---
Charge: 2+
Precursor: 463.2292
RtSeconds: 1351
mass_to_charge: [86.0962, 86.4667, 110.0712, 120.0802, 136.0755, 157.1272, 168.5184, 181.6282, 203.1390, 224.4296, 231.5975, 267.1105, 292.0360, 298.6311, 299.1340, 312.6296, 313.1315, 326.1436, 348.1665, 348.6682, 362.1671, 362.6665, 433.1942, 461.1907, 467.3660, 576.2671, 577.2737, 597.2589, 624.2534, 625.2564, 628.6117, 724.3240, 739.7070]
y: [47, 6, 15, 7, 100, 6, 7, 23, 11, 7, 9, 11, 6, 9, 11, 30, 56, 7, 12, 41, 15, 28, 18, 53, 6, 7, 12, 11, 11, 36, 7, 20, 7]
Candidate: HEGHYVIA
Match probability: 85%
Other contenders: anything else, 15%
Modified residues: none | Error: -1.6 ppm | Intensity explained: 48% | Bonds covered: 4 of 7 | Protein: GDP-mannose 3,5-epimerase (At5g28840, Q93VR3) | Taxon: Arabidopsis thaliana | Termini: one end was not made by the enzyme | Residues the ladder does not order: H1-E2, G3-H4, I7-A8
Explained peaks: 86.10 (imm L/I), 110.07 (imm H), 136.08 (imm Y), 203.14 (y2), 267.11 (b2), 312.63 (b5++), 362.17 (b6++), 433.19 (a4), 461.19 (b4), 624.25 (b5)

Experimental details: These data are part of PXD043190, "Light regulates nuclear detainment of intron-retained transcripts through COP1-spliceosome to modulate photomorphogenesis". Sample origin: Arabidopsis thaliana. Sample conditions: genotype: DCS1 overexpression (YFP tag); treatment: immunoprecipitation bait DCS1 (YFP tag). The peptides result from digestion with trypsin. Fragmentation by HCD; spectra measured on Orbitrap Fusion.